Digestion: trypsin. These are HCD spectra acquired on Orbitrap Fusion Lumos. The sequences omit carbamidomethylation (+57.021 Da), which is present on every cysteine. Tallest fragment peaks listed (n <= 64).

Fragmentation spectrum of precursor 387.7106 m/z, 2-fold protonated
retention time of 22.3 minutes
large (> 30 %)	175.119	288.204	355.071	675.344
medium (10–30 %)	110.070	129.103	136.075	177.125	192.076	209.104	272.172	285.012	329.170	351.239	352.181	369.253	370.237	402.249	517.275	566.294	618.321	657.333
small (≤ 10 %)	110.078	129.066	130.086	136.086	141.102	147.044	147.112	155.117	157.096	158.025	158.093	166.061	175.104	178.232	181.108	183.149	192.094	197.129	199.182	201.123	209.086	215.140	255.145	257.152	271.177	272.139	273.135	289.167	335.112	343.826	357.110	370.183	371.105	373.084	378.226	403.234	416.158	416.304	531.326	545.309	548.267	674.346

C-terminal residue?
Arginine, written R.

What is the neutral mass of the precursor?
Using (m/z − 1.00728) × 2, the mass is 773.407 Da.

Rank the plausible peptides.
VGDTNLR
Match probability: 0.95
Competing matches: n/a

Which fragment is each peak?
mz,ion
675.344,y(6)
288.204,y(2)
175.119,y(1)
657.333,y(6)-H2O
329.170,y(6)-H2O 2+
618.321,y(5)
129.103,a(2)
402.249,y(3)
271.177,y(2)-NH3
157.096,b(2)
158.093,y(1)-NH3